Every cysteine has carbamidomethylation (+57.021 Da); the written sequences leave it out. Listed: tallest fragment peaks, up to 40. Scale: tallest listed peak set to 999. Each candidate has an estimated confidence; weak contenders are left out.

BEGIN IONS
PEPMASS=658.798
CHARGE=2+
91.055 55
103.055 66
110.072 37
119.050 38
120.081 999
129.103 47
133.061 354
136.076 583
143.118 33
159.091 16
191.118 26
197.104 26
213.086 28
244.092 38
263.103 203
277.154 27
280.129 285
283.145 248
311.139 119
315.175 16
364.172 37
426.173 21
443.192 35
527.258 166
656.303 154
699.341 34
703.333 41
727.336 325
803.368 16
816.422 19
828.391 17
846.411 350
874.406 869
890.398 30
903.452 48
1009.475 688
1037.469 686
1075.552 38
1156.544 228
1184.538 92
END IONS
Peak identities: 133.061 y1 | 280.129 y2 | 443.192 y3 | 315.175 b3 | 527.258 b5 | 656.303 b6 | 727.336 b7 | 364.172 b7²⁺ | 874.406 b8 | 1037.469 b9 | 1184.538 b10 | 263.103 y2-NH3 | 197.104 b2-NH3 | 699.341 a7 | 846.411 a8 | 1009.475 a9 | 1156.544 a10 | 213.086 internal PD | 283.145 internal FY-CO | 311.139 internal FY | 120.081 imm. F | 136.076 imm. Y
Matches:
#1 GRTPDEAFYFN	99%
Modifications: none | Calculated mass: 1315.5833 Da | Matched intensity: 91% | Cleavages seen: 7 of 10 | Protein's organism: Verticillium dahliae | Neutral mass: 1315.581 Da | Order taken from the database: G1-T3, P4-D5

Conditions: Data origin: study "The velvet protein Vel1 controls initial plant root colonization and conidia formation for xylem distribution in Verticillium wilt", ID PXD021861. Species: Verticillium dahliae JR2. The sample: strain: JR2; material: mycelium; medium: potato dextrose medium; time: 72 h growth; extract: GFP-Trap affinity pull-down. Proteins were digested with trypsin. What were the spectra measured on? Q Exactive HF. Processing: isotope clusters collapsed and converted to charge 1; other peaks left as measured.